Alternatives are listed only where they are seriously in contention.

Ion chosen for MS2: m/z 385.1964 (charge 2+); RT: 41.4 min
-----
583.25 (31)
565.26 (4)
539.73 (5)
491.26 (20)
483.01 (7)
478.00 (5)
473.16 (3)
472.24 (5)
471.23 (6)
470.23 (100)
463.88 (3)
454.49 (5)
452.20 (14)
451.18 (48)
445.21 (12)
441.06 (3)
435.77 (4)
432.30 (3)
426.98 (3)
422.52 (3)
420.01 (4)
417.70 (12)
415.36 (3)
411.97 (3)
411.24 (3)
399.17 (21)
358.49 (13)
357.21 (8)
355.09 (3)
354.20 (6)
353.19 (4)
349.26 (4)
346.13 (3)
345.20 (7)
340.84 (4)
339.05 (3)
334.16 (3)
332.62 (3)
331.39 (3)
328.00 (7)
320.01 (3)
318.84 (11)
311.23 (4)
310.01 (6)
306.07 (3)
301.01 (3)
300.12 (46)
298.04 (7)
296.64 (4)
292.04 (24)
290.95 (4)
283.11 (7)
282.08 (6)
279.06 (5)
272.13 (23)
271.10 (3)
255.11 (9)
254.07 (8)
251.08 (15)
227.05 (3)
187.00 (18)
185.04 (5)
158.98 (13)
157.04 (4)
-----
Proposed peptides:
1) DAIATAHA 99%
PTMs: none
Chemical formula: C32H52N10O12
Mass error: +2.1 ppm
Cleavages seen: 5 of 7
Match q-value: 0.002
Source protein: Myosin-1 (myo1, Q9Y7Z8)
Protein positions: 490-497
Precursor neutral mass: 768.378 Da
Residues the ladder does not order: D1-A2, H7-A8
Peak annotations: y5 470.23; b3 300.12; y6 583.25; y6++ 292.04; a3 272.13; y4 399.17; b2 187.00; a2 158.98; y3 298.04; y5 isotope 471.23; b3-H2O 282.08; b4-H2O 353.19; y6-H2O 565.26; y2 227.05

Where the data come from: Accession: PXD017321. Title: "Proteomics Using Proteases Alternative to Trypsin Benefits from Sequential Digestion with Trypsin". The sample comes from Schizosaccharomyces pombe OY26. Sample conditions: strain: oy26; material: whole cell lysate; extract: in-gel digest with AspN. The proteins had been digested by Asp-N. Setup: LTQ Orbitrap Elite, CID. MS2 resolution: low (0.5 m/z tolerance).